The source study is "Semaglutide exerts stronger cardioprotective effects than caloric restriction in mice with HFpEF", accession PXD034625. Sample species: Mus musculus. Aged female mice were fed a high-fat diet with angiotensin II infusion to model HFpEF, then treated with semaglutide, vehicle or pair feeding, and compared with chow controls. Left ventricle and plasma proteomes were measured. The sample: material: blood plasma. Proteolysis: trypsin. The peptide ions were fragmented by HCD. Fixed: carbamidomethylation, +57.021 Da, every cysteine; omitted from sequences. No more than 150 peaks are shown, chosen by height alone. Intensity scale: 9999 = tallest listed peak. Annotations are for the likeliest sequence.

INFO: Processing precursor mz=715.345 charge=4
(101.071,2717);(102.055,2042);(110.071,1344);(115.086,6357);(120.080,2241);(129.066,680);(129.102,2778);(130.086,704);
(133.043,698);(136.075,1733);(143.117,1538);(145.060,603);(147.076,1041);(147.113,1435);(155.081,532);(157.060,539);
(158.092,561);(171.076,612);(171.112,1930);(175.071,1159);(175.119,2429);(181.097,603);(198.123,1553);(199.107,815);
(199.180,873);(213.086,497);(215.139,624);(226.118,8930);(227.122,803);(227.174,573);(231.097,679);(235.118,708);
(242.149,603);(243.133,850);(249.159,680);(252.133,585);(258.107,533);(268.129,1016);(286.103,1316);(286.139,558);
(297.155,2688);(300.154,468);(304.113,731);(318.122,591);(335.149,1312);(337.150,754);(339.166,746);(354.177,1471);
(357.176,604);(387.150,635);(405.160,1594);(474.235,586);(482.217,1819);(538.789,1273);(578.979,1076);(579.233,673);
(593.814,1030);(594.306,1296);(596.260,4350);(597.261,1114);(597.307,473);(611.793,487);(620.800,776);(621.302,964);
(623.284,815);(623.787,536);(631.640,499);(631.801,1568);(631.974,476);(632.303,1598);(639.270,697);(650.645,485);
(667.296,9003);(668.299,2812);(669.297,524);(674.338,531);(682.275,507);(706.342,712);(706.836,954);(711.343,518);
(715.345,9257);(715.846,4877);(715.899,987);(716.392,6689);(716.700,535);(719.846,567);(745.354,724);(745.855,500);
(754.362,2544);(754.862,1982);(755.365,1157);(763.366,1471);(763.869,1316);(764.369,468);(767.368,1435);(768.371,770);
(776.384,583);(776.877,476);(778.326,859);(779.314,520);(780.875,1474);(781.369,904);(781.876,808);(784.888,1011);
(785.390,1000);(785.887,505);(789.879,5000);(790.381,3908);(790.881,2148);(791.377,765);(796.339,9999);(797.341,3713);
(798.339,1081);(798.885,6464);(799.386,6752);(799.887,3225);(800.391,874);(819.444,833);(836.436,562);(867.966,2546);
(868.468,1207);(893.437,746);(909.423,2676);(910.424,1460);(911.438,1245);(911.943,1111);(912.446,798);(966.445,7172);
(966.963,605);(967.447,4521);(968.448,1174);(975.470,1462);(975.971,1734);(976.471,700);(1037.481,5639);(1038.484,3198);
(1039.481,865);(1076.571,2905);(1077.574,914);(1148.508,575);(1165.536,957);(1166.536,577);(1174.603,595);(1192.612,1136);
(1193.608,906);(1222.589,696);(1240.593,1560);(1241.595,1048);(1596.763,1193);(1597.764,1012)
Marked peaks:
- 175.119: y1
- 335.149: y2
- 482.217: y3
- 596.260: y4
- 667.296: y5
- 796.339: y6
- 909.423: y7
- 966.445: y8
- 1037.481: y9
- 1165.536: y10
- 631.801: y11++
- 175.071: b2
- 304.113: b3
- 405.160: b4
- 639.270: b6
- 767.368: b7
- 1240.593: b11
- 620.800: b11++
- 719.846: b13++
- 763.366: b14++
- 1596.763: b15
- 798.885: b15++
- 911.438: b17++
- 631.640: b18+++
- 975.470: b19++
- 650.645: b19+++
- 158.092: y1-NH3
- 318.122: y2-NH3
- 579.233: y4-NH3
- 778.326: y6-H2O
- 779.314: y6-NH3
- 1148.508: y10-NH3
- 623.284: y11-NH3++
- 157.060: b2-H2O
- 286.103: b3-H2O
- 387.150: b4-H2O
- 1222.589: b11-H2O
- 611.793: b11-H2O++
- 711.343: b13-NH3++
- 754.362: b14-H2O++
- 789.879: b15-H2O++
- 966.963: b19-NH3++
- 147.076: a2
- 715.345: precursor++++
- 129.066: internal-AG
- 143.117: internal-GL-CO
- 171.112: internal-GL
- 181.097: internal-TP-H2O
- 198.123: internal-PQ-CO
- 199.107: internal-TP
- 213.086: internal-ET-H2O
- 215.139: internal-LE-CO
- 226.118: internal-PQ
- 231.097: internal-ET
- 235.118: internal-PH
- 242.149: internal-AGL
- 243.133: internal-LE
- 268.129: internal-PTS-H2O
- 286.139: internal-PTS
- 297.155: internal-APQ
- 300.154: internal-TPT
- 354.177: internal-PQAG
- 357.176: internal-PTSA
- 474.235: internal-PQFT
- 101.071: immonium Q
- 102.055: immonium E
- 110.071: immonium H
- 120.080: immonium F
- 133.043: immonium C(cam)
- 227.122: internal-PQ iso1
- 597.261: y4 iso1
- 621.302: b11++ iso1
- 623.787: y11-NH3++ iso1
- 631.974: b18+++ iso1
- 632.303: y11++ iso1
- 668.299: y5 iso1
- 669.297: y5 iso2
- 754.862: b14-H2O++ iso1
- 755.365: b14-H2O++ iso2
- 763.869: b14++ iso1
- 764.369: b14++ iso2
- 768.371: b7 iso1
- 790.381: b15-H2O++ iso1
- 790.881: b15-H2O++ iso2
- 791.377: b15-H2O++ iso3
- 797.341: y6 iso1
- 798.339: y6 iso2
- 799.386: b15++ iso1
- 799.887: b15++ iso2
- 800.391: b15++ iso3
- 910.424: y7 iso1
- 911.943: b17++ iso1
- 912.446: b17++ iso2
- 967.447: y8 iso1
- 968.448: y8 iso2
- 975.971: b19++ iso1
- 976.471: b19++ iso2
- 1038.484: y9 iso1
- 1039.481: y9 iso2
- 1166.536: y10 iso1
- 1241.595: b11 iso1
- 1597.764: b15 iso1
Best hit: SSETPHKPQFTPTSAPQAGLEANFCR
Match confidence: almost certain, 99%
Formula: C123H188N36O41S
Bond coverage: 19 of 25
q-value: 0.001
From protein: Hepatocyte growth factor-like protein (Mst1, P26928)
Cleavage: one end was not made by the enzyme
Residues whose order the peaks leave open: P5-H6, P8-T11, P12-T13